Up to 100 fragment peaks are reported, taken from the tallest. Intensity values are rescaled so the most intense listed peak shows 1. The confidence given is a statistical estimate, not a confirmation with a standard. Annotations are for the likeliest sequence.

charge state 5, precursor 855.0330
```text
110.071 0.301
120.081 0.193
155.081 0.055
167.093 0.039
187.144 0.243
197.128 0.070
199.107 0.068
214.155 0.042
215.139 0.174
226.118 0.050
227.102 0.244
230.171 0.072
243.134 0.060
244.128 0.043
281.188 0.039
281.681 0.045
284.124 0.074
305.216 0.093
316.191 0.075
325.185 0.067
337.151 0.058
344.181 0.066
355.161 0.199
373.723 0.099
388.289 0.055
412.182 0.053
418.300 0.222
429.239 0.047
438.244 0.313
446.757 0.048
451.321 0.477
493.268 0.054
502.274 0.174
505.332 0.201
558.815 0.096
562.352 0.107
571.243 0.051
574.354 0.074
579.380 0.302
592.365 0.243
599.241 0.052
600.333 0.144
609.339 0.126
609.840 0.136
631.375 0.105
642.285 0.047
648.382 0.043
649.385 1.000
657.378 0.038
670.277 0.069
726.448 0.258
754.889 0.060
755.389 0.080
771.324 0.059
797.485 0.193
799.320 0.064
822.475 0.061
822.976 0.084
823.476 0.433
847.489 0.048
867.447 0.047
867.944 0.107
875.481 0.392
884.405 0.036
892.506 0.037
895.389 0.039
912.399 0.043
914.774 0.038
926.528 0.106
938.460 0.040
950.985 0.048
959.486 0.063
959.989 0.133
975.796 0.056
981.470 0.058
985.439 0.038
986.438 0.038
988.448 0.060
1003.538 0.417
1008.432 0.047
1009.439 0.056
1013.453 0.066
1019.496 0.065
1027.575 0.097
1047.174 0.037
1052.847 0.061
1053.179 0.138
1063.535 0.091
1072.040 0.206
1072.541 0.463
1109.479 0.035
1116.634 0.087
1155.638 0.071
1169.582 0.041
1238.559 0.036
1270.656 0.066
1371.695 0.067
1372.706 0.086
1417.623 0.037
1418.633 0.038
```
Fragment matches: 451.321 (y1) | 579.380 (y2) | 726.448 (y3) | 797.485 (y4) | 926.528 (y5) | 1027.575 (y6) | 1155.638 (y7) | 1270.656 (y8) | 754.889 (y10^2) | 867.447 (y12^2) | 959.486 (y14^2) | 1072.040 (y17^2) | 418.300 (b1) | 505.332 (b2) | 592.365 (b3) | 649.385 (b4) | 875.481 (b6) | 1003.538 (b7) | 1116.634 (b8) | 562.352 (y2-NH3) | 281.681 (y2-NH3^2) | 1063.535 (y17-NH3^2) | 574.354 (b3-H2O) | 631.375 (b4-H2O) | 847.489 (a6) | 155.081 (int GP) | 187.144 (int IT-CO) | 197.128 (int IT-H2O) | 199.107 (int PE-CO) | 215.139 (int IT) | 226.118 (int PQ) | 227.102 (int PE) | 243.134 (int LE) | 284.124 (int GPE) | 337.151 (int PEQ-H2O) | 344.181 (int TLE) | 355.161 (int PEQ) | 412.182 (int GPEQ) | 110.071 (imm H) | 120.081 (imm F) | 305.216 (intact tag) | 755.389 (y10^2 iso1) | 959.989 (y14^2 iso1) | 1072.541 (y17^2 iso1)
Interpretation: [TMTpro]-LSSGPEQITLEASSTEGHPGAPSPQHTDQTEAFQK[TMTpro]
Chance of being right: 99%
Modified residues: a TMTpro tag on the N-terminus and a TMTpro tag on K35 | Monoisotopic mass: 4270.1275 Da | Precursor mass error: +0.3 ppm | Matched intensity: 65% | Bond coverage: 19 of 34 | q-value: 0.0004 | From protein: Pyridoxal-dependent decarboxylase domain-containing protein 1 (PDXDC1, Q6P996) | Residues: 735-769 | Organism: Homo sapiens | Order taken from the database: P5-E6, T9-H18, P19-A21, P22-S23, P24-Q25, H26-T27

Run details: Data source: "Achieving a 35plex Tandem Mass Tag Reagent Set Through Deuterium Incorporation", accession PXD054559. Biological source: Homo sapiens. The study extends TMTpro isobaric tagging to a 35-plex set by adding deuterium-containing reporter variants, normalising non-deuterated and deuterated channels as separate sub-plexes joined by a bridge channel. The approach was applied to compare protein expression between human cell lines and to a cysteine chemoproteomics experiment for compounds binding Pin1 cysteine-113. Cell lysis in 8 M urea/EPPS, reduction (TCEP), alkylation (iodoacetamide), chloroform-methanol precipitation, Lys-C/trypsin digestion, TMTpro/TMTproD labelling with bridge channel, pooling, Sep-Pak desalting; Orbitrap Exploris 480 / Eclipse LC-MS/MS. The sample: material: cells. Proteins were subjected to digestion with trypsin. For these spectra the fragmentation method was HCD.